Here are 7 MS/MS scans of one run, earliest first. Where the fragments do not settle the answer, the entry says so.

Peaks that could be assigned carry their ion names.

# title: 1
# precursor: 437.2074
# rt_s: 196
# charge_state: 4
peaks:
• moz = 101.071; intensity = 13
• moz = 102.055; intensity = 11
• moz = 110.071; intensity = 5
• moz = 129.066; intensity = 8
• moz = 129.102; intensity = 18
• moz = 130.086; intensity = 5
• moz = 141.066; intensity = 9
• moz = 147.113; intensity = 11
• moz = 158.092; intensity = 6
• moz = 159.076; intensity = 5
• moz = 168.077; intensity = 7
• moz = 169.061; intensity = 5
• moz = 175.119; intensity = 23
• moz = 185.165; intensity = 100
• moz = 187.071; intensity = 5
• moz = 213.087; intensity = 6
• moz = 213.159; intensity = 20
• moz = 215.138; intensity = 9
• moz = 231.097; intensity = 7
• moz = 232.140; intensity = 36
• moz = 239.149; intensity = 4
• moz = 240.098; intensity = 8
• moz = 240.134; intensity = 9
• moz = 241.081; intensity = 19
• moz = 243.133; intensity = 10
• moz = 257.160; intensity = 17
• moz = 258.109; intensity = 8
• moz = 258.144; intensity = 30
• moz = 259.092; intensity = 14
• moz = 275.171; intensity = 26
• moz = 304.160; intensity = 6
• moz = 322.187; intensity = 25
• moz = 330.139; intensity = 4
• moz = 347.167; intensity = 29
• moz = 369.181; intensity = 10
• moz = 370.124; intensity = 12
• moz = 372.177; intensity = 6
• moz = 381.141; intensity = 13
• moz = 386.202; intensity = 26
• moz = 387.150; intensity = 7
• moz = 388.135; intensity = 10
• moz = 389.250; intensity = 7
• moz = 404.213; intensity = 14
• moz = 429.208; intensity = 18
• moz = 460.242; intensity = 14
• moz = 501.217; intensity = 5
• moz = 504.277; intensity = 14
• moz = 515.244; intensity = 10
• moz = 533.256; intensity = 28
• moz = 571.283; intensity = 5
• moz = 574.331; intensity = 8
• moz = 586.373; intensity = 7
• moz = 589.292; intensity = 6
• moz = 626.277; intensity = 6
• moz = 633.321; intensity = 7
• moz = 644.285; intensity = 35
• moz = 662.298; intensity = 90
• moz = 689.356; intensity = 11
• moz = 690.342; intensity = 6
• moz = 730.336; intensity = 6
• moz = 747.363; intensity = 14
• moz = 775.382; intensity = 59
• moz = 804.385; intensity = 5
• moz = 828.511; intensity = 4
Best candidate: unidentified
Measured neutral mass: 1744.800 Da

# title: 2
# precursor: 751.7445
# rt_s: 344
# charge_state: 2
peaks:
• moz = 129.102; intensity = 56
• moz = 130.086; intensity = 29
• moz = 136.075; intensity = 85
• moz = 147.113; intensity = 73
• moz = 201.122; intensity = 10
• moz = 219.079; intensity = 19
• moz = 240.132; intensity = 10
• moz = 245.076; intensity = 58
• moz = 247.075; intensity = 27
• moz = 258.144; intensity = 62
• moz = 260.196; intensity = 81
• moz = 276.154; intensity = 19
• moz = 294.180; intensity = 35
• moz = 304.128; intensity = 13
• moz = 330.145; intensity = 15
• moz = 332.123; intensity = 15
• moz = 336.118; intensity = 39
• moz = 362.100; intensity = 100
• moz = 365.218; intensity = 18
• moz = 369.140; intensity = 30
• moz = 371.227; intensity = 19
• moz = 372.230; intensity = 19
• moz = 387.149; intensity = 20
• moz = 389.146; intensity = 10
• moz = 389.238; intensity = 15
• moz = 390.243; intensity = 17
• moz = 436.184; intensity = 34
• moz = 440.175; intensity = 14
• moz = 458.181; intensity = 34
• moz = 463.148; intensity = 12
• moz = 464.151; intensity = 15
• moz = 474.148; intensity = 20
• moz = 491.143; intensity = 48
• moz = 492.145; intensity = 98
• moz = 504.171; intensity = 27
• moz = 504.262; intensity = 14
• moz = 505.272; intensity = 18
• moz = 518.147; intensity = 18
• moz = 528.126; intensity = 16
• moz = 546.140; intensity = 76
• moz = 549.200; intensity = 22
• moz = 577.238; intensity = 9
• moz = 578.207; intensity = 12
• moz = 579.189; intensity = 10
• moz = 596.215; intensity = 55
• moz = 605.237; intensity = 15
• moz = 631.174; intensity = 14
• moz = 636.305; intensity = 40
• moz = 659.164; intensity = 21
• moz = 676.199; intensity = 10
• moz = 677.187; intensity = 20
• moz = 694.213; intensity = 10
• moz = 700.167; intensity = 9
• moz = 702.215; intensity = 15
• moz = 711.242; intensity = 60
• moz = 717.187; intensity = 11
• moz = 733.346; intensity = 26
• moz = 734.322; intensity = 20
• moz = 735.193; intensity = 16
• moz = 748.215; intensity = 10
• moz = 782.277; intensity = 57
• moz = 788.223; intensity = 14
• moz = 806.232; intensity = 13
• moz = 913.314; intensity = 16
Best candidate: unknown
Measured neutral mass: 1501.474 Da

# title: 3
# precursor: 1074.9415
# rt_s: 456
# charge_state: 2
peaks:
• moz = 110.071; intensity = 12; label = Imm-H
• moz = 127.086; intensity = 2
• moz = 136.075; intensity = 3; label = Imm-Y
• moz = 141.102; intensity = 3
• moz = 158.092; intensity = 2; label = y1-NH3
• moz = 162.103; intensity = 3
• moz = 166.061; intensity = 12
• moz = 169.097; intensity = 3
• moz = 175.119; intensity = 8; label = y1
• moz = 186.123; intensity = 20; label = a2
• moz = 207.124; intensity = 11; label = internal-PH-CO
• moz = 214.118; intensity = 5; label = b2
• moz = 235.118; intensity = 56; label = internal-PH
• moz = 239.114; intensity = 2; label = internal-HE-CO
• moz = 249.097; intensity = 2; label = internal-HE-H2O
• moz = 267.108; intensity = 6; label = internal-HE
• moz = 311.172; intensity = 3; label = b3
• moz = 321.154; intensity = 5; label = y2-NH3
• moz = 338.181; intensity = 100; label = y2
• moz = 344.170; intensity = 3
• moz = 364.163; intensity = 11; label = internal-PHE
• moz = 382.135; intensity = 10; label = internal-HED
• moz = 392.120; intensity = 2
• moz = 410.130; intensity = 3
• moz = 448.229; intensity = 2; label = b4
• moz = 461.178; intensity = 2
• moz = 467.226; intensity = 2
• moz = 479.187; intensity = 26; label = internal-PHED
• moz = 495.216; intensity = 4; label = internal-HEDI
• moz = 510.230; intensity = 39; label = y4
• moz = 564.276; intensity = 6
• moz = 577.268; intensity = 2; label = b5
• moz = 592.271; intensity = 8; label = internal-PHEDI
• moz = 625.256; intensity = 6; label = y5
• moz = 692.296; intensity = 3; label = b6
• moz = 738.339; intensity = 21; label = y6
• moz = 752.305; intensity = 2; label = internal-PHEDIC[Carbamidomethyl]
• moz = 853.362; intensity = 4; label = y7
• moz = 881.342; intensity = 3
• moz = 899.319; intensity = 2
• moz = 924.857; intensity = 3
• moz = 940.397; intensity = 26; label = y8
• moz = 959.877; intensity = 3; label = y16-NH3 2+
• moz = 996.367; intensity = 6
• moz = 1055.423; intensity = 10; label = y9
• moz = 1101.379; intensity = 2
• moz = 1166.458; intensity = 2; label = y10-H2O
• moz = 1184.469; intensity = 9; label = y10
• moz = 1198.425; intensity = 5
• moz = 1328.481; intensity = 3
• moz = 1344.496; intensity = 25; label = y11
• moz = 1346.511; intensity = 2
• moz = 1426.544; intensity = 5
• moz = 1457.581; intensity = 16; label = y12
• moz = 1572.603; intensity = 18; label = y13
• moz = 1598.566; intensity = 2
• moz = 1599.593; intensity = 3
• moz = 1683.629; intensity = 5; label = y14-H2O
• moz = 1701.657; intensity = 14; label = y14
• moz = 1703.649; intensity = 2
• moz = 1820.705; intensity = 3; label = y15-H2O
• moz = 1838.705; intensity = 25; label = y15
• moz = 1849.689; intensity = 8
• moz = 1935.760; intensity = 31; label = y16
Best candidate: NVPHEDIC[Carbamidomethyl]EDSDIDGDYR - 0.99
Bonds covered: 15 of 17
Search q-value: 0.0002
Measured neutral mass: 2147.868 Da

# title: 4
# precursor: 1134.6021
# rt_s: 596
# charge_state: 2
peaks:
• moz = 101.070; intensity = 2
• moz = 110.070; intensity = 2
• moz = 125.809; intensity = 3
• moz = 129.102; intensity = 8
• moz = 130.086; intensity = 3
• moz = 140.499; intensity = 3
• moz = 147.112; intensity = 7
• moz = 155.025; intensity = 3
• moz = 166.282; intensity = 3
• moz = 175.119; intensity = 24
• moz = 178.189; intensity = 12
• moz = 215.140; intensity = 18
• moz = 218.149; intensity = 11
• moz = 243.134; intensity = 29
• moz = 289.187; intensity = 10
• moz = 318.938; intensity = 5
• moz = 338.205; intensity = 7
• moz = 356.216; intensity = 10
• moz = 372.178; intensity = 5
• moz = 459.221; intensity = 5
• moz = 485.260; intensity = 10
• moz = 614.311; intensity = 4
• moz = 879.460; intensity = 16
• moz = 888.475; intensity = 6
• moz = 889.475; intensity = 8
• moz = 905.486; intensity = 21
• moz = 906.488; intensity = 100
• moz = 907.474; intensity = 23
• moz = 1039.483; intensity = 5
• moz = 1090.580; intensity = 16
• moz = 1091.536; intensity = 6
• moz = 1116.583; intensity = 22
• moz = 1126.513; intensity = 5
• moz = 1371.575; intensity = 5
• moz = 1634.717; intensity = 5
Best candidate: none found
Measured neutral mass: 2267.190 Da
Some peaks fit a peptide that may have been co-isolated: ELLELSC[Carbamidomethyl]C[Carbamidomethyl]HSC[Carbamidomethyl]PFSSTAAAK, 2+, precursor 1134.51. Ions: y1 147.112, y2 218.149, b2 243.134, y3 289.187, b3 356.216, b4 485.260, y9 879.460, y10 1039.483, y11 1126.513

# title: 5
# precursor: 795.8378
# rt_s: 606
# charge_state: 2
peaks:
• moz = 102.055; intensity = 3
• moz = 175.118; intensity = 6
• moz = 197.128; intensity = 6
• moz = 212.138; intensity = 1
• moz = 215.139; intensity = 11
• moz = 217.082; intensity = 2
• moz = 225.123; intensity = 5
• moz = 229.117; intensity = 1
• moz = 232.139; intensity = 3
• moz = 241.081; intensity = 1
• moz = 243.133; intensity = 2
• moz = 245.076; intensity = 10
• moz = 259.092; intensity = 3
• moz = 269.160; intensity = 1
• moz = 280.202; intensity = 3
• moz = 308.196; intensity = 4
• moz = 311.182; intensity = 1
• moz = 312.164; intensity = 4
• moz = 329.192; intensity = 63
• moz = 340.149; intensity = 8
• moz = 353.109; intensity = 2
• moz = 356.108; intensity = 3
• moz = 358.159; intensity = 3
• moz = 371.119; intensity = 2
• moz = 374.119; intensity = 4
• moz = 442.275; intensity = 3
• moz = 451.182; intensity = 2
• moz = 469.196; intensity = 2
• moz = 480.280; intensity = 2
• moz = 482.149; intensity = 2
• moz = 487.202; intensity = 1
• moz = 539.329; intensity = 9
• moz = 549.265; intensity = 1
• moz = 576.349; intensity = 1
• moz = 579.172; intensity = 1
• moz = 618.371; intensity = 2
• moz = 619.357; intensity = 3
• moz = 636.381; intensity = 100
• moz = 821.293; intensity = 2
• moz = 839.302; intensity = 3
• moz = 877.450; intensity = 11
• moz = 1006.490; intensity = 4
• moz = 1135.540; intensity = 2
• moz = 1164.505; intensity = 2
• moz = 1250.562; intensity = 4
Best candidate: no peptide assigned
Measured neutral mass: 1589.661 Da

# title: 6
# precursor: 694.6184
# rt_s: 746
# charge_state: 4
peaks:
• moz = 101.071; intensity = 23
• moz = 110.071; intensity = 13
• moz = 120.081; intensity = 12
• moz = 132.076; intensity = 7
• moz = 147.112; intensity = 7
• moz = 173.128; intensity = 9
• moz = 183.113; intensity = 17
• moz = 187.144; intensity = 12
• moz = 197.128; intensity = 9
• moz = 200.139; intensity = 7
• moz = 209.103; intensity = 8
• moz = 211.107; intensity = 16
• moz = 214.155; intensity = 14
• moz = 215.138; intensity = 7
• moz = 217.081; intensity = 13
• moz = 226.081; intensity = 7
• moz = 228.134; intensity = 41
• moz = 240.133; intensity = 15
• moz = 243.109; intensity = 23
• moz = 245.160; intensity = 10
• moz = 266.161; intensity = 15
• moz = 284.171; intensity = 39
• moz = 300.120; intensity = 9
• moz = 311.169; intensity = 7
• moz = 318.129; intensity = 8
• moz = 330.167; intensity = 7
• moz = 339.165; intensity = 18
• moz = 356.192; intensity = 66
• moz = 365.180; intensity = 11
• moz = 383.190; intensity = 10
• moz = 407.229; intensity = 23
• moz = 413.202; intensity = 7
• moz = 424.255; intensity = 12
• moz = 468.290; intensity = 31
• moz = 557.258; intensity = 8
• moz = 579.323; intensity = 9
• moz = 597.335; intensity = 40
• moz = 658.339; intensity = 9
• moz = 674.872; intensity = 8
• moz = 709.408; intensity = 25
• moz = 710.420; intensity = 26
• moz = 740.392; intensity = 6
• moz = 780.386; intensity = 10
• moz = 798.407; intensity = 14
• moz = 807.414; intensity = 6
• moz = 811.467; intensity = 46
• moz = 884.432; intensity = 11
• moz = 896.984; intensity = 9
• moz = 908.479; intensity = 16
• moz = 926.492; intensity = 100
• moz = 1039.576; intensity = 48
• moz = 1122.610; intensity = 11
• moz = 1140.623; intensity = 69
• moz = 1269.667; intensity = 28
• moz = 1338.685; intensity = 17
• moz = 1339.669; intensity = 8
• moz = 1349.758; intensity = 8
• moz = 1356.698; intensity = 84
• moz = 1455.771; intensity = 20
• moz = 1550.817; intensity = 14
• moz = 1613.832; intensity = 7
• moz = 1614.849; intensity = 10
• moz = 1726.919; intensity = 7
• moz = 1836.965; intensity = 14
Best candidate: no peptide assigned
Measured neutral mass: 2774.444 Da

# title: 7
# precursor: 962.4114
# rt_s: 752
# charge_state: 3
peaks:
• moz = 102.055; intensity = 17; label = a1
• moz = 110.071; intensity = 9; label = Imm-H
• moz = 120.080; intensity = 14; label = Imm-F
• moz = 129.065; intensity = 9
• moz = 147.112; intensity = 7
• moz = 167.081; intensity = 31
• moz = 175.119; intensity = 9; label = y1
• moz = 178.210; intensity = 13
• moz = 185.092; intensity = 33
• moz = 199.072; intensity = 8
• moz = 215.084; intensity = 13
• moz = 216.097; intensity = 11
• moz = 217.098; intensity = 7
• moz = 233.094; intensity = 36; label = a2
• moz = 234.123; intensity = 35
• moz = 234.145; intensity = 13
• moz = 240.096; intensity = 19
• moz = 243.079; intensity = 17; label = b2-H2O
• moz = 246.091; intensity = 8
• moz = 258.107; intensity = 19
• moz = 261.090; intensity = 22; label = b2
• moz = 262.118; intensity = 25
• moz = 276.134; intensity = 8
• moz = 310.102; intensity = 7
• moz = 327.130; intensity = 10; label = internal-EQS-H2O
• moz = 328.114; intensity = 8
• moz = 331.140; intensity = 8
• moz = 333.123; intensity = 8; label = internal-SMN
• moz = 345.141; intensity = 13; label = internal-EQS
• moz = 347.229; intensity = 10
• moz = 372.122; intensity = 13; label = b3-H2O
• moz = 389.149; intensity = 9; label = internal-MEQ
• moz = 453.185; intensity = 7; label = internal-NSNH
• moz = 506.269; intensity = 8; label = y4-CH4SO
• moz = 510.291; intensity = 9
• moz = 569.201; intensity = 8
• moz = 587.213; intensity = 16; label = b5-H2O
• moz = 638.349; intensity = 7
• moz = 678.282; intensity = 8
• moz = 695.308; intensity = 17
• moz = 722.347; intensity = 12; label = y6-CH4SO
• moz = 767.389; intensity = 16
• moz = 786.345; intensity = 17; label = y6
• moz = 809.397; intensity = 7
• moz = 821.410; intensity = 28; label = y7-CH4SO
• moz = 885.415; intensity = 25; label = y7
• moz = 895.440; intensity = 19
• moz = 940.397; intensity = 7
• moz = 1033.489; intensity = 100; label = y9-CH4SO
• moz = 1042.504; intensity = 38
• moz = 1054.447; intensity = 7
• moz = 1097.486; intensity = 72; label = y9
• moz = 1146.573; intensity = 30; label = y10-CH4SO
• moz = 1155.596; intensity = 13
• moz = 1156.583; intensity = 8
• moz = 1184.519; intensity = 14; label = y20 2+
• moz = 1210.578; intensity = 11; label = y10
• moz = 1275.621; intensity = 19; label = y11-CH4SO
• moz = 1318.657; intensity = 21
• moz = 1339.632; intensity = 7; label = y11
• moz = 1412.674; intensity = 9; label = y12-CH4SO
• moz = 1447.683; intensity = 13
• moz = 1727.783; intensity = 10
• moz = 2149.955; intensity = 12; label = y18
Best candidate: EMEQSMNMLNSNHELPDVSEFM[Oxidation]TR - 0.90
Bonds covered: 9 of 23
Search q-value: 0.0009
Measured neutral mass: 2884.212 Da

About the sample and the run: For digestion, trypsin was used. Instrument used: Orbitrap Fusion Lumos.